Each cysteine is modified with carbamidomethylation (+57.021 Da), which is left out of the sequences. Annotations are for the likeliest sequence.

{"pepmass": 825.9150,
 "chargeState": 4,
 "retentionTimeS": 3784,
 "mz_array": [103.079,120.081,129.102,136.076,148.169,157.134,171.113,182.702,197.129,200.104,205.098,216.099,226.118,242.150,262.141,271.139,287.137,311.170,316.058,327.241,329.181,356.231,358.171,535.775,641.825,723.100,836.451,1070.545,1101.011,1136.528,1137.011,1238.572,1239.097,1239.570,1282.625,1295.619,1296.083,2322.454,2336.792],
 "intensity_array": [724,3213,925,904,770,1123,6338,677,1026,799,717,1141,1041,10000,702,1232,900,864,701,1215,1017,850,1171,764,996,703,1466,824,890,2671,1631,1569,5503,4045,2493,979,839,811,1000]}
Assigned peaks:
* 262.141 = y2
* 836.451 = y7
* 1070.545 = y9
* 535.775 = y9²⁺
* 1282.625 = y11
* 641.825 = y11²⁺
* 1101.011 = y20²⁺
* 1136.528 = y21²⁺
* 1238.572 = y23²⁺
* 171.113 = b2
* 242.150 = b3
* 129.102 = y1-H2O
* 200.104 = int(AQ)
* 205.098 = int(GF)
* 216.099 = int(SGA)
* 271.139 = int(GAAA)
* 329.181 = int(GALS)
* 120.081 = F immonium
* 136.076 = Y immonium
Candidates:
  LGALSGAAALGFASYGAHGAQFPDAYGKELFDK: 90%
Modifications: none
Monoisotopic mass: 3299.6251 Da
Share of listed intensity explained: 59%
Bonds covered: 9 of 32
Protein match: Transmembrane protein 256 (TMEM256, Q8N2U0)
Protein positions: 11-43
Neutral mass: 3299.631 Da

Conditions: Derived from Homo sapiens. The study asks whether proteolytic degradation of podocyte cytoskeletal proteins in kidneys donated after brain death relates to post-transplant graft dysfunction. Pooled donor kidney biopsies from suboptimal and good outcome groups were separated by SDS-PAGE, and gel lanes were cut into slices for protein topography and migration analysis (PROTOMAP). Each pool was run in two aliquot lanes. Recorded for this sample: run type: fraction series; material: kidney cortex biopsy, pooled; fraction: gel slice 23. The proteins were cleaved with trypsin. Recorded on Q Exactive HF.